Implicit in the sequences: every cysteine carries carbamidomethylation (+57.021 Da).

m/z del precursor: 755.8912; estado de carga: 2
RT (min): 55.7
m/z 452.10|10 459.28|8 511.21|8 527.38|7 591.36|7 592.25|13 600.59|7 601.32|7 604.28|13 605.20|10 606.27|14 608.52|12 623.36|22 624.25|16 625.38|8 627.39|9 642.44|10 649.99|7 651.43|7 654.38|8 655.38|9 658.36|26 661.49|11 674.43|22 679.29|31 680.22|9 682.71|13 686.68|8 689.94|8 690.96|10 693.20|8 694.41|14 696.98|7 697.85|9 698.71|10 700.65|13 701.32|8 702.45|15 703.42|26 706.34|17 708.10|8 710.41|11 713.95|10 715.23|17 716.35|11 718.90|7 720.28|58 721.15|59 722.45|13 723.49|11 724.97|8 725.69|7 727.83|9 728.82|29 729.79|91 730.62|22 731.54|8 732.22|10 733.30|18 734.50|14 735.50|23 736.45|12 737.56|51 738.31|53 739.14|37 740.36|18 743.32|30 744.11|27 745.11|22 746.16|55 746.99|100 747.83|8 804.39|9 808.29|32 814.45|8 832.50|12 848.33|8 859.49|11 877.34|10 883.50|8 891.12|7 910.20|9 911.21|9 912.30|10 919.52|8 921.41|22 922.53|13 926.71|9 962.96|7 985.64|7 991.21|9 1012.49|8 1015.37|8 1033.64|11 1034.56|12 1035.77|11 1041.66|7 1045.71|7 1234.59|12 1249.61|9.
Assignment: IYSILLESNTDSR, probability 99%
PTMs: none; Formula: C65H107N17O24; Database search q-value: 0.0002; Measured neutral mass: 1509.768 Da; Order not fixed by the main ion series: I1-Y2, S3-I4, T10-D11, S12-R13
Ion assignments: 592.25 [y(5)]; 679.29 [y(6)]; 808.29 [y(7)]; 921.41 [y(8)]; 1034.56 [y(9)]; 1234.59 [y(11)]; 703.42 [b(6)]; 832.50 [b(7)]; 919.52 [b(8)]; 1033.64 [b(9)]; 1249.61 [b(11)]; 459.28 [b(4)-H2O]; 814.45 [b(7)-H2O]; 746.99 [precursor-H2O++]; 680.22 [y(6) iso1]; 922.53 [y(8) iso1]

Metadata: Proteolytic enzyme: trypsin. Note that fragmentation was by CID. Fragment tolerance: 0.5 m/z.